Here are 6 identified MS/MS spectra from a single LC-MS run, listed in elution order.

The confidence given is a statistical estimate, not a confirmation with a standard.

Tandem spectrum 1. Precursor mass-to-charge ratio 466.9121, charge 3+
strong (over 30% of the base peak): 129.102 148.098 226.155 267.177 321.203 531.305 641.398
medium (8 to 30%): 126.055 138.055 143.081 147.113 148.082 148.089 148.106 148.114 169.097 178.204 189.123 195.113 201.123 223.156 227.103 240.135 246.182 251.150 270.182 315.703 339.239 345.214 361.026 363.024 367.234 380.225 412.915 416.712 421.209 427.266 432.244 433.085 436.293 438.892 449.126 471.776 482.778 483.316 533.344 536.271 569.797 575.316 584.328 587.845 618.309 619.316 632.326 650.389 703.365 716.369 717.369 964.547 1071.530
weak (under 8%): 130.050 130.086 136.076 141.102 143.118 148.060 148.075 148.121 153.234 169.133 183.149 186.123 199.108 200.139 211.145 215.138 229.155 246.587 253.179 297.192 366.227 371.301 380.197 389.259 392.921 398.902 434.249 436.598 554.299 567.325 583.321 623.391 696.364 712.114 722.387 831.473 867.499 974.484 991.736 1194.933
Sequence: AAGKPAAEAGDDVVK
Chance of being right: 90%
Next best: none in contention
PTMs: none; Calculated mass: 1397.7151 Da; Backbone bonds with an ion: 8 of 14; Protein match: Uncharacterized protein (LOC112287128, A9RRT3); Order taken from the database: G3-K4, G10-V13
Identified fragments: y1-H2O = 129.102, y1-NH3 = 130.086, b2 = 143.081, y1 = 147.113, y2-NH3 = 229.155, b6-NH3++ = 240.135, y2 = 246.182, y8++ = 416.712, y11++ = 536.271, b7 = 567.325, b14-NH3++ = 618.309, y6 = 632.326, b8 = 696.364, y7 = 703.365, y10 = 974.484, y11 = 1071.530

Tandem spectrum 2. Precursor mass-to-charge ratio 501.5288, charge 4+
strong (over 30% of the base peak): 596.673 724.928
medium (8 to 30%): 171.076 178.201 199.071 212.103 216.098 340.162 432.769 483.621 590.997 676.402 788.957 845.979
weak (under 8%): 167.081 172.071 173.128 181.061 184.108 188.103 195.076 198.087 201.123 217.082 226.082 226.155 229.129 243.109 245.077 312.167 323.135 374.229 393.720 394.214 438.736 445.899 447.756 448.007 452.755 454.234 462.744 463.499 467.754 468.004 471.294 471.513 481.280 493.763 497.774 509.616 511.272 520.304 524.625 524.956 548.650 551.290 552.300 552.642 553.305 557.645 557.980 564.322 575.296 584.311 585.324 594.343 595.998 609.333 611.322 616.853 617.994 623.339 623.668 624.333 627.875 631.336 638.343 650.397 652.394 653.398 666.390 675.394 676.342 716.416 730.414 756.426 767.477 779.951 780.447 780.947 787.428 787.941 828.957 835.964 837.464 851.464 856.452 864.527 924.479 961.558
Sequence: TNPNQPPPRHPPTRPVVV
Chance of being right: 90%
Next best: none in contention
PTMs: none; Calculated mass: 2002.0861 Da; Backbone bonds with an ion: 8 of 17; Protein match: Uncharacterized protein (PHYPA_025359, A0A2K1IVW2); Order taken from the database: T1-N2, P8-H10, P12-V18
Identified fragments: internal NP-CO = 184.108, a2 = 188.103, b2-H2O = 198.087, b2-NH3 = 199.071, internal NP = 212.103, b2 = 216.098, internal NQ = 243.109, internal PNQ = 340.162, y8++ = 432.769, y16++++ = 447.756, y16++++ 13C = 448.007, y13+++ = 483.621, y15+++ = 564.322, internal PPPRH = 585.324, y16+++ = 596.673, y11++ = 627.875, internal PTRPVV = 650.397, y6-NH3 = 653.398, y12++ = 676.402, y13-NH3++ = 716.416, y13++ = 724.928, y7 = 767.477, y14-H2O++ = 779.951, y14-NH3++ = 780.447, y14-NH3++ 13C = 780.947, y14++ = 788.957, y15-NH3++ = 837.464, y15++ = 845.979, y8 = 864.527

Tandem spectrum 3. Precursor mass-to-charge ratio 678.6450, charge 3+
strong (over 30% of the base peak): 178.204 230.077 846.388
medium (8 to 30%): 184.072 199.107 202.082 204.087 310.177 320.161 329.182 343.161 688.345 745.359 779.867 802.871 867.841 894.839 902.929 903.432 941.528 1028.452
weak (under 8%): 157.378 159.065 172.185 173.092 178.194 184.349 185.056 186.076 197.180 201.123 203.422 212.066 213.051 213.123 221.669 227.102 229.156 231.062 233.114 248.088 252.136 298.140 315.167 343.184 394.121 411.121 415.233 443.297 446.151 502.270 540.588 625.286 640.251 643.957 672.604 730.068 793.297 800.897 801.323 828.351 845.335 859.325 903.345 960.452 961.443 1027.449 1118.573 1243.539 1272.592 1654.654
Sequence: NDISDDQQDIQRGKGMVD
Chance of being right: 90%
Next best: none in contention
PTMs: none; Calculated mass: 2032.9120 Da; Backbone bonds with an ion: 8 of 17; Order taken from the database: D6-Q8, I10-M16, V17-D18
Identified fragments: a2 = 202.082, b2-H2O = 212.066, b2-NH3 = 213.051, b2 = 230.077, y2 = 233.114, a3 = 315.167, b3 = 343.161, internal SDDQ = 446.151, y9++ = 502.270, y13++ = 745.359, y14++ = 802.871, y15++ = 846.388, y16++ = 902.929, y16++ 13C = 903.432, y17++ = 960.452, y10 = 1118.573

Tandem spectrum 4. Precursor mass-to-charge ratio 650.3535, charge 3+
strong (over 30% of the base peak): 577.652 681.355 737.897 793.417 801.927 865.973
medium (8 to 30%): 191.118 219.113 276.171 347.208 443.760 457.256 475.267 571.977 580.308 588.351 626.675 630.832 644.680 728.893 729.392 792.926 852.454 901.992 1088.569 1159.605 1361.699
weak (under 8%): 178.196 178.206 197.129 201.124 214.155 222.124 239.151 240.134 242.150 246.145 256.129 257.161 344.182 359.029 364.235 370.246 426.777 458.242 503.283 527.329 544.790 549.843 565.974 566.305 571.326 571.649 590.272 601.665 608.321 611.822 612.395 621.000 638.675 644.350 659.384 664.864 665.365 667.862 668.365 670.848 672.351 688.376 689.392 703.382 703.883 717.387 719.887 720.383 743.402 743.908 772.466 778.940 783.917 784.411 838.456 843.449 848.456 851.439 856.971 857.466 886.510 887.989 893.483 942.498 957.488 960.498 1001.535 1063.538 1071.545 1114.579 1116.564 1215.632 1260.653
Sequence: AFKQITTASDNLRKEVQ
Chance of being right: 99%
Next best: none in contention
PTMs: none; Calculated mass: 1948.0378 Da; Backbone bonds with an ion: 15 of 16; Protein match: Uncharacterized protein (LOC112291799, A0A2K1JIX3); Order taken from the database: K14-E15
Identified fragments: a2 = 191.118, internal QI-CO = 214.155, b2 = 219.113, internal QI = 242.150, y2 = 246.145, internal KQ = 257.161, internal FK = 276.171, b3 = 347.208, internal KQI = 370.246, y7++ = 443.760, b4-H2O = 457.256, b4-NH3 = 458.242, b4 = 475.267, y4 = 503.283, internal LRKE = 527.329, y9++ = 544.790, b5-NH3 = 571.326, y15+++ = 577.652, y10++ = 580.308, b5 = 588.351, y16+++ = 626.675, y11++ = 630.832, precursor-H2O+++ = 644.350, precursor-NH3+++ = 644.680, y5 = 659.384, y12-H2O++ = 672.351, y12++ = 681.355, b6 = 689.392, y13-H2O++ = 728.893, y13-H2O++ 13C = 729.392, y13++ = 737.897, y6 = 772.466, y14-H2O++ = 792.926, y14-NH3++ = 793.417, y14++ = 801.927, b15-H2O++ = 843.449, b15++ = 852.454, y15-H2O++ = 856.971, y15-NH3++ = 857.466, y15++ = 865.973, y7 = 886.510, b16-NH3++ = 893.483, b16++ = 901.992, y8 = 1001.535, b10 = 1063.538, y9-NH3 = 1071.545, y9 = 1088.569, y10 = 1159.605, y11 = 1260.653, y12 = 1361.699

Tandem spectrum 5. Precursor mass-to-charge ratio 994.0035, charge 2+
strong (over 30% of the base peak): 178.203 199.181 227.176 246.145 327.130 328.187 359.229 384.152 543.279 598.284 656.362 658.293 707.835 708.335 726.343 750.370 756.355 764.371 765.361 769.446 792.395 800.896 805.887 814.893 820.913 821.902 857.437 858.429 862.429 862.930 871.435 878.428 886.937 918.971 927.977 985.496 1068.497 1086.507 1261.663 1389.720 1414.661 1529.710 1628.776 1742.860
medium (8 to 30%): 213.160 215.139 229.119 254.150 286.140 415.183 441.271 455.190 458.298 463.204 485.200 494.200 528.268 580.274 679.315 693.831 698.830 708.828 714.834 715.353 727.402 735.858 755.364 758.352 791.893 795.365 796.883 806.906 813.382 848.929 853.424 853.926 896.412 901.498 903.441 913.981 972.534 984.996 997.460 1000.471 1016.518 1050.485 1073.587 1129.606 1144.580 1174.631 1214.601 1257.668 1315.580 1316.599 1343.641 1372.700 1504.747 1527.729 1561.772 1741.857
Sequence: LTGPGGDGASTTAKEADVLLN
Chance of being right: 99%
Next best: none in contention
PTMs: none; Calculated mass: 1985.9906 Da; Backbone bonds with an ion: 16 of 20; Protein match: Uncharacterized protein (LOC112272658, A0A2K1IX92); Order taken from the database: L1-T2, P4-G5, G8-A9, A16-D17
Identified fragments: internal LL-CO = 199.181, internal VL = 213.160, b2 = 215.139, internal LL = 227.176, y2-NH3 = 229.119, y2 = 246.145, b3-H2O = 254.150, internal ADV = 286.140, internal PGGD = 327.130, internal DVL = 328.187, y3 = 359.229, internal PGGDG = 384.152, internal EADV = 415.183, y4-NH3 = 441.271, internal PGGDGA = 455.190, y4 = 458.298, b7-H2O = 580.274, b7 = 598.284, b9-H2O = 708.335, b9 = 726.343, b17-H2O++ = 756.355, b17++ = 765.361, b10-H2O = 795.365, y17-H2O++ = 800.896, b18-H2O++ = 805.887, b18++ = 814.893, y18++ = 858.429, b19-H2O++ = 862.429, b19-H2O++ 13C = 862.930, b19++ = 871.435, y19-NH3++ = 878.428, y19++ = 886.937, b11-H2O = 896.412, y8 = 901.498, b20-H2O++ = 918.971, b20++ = 927.977, y9 = 972.534, precursor-H2O++ = 984.996, precursor-NH3++ = 985.496, b12-H2O = 997.460, b13-H2O = 1068.497, y10 = 1073.587, b13 = 1086.507, y11 = 1174.631, b14 = 1214.601, y12 = 1261.663, b15 = 1343.641, y14-NH3 = 1372.700, y14 = 1389.720, y15 = 1504.747, b17 = 1529.710, y16 = 1561.772, b18 = 1628.776, b19 = 1741.857, b19 13C = 1742.860

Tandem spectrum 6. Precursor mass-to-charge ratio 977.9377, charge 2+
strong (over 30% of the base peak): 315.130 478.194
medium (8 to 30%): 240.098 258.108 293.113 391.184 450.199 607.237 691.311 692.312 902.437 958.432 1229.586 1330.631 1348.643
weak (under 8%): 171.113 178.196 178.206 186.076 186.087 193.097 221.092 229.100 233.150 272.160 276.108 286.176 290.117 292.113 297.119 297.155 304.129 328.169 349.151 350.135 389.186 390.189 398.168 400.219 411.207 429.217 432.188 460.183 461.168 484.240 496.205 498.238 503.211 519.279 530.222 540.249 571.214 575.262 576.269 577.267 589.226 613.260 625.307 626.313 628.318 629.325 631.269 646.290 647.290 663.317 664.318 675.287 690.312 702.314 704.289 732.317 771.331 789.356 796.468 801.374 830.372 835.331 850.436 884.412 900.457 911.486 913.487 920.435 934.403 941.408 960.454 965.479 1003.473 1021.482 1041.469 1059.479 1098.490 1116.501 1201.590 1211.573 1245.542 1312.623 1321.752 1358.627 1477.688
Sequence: (ac)-SQGYEPMVTSGEQQTGLT
Chance of being right: 99%
Next best: none in contention
PTMs: acetylation on the N-terminus; Calculated mass: 1953.8626 Da; Backbone bonds with an ion: 10 of 17; Protein match: Uncharacterized protein (LOC112275912, A0A2K1IJ93); Order taken from the database: S1-Q2, S10-Q13, Q14-G16, L17-T18
Identified fragments: internal GL = 171.113, internal QG = 186.087, internal GY-CO = 193.097, internal GY = 221.092, internal PM = 229.100, y2 = 233.150, b2-H2O = 240.098, b2 = 258.108, y3-H2O = 272.160, internal YE = 293.113, b3-H2O = 297.119, b3 = 315.130, internal PMV = 328.169, internal QGY = 349.151, internal GYE = 350.135, internal QTGL = 400.219, internal PMVT = 429.217, a4 = 450.199, b4-H2O = 460.183, b4-NH3 = 461.168, b4 = 478.194, y5 = 519.279, b5-H2O = 589.226, b5 = 607.237, y6-H2O = 629.325, b6 = 704.289, b7 = 835.331, y9 = 920.435, b8 = 934.403, y10-H2O = 1003.473, y10 = 1021.482, y13-H2O = 1330.631, y13 = 1348.643, y14 = 1477.688

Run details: The sample originates from Physcomitrium patens. Sample details: material: gametophore; extract: endogenous peptides. The peptides were not produced by a protease digestion step. The instrument in this experiment was Q Exactive HF; ions were fragmented by HCD.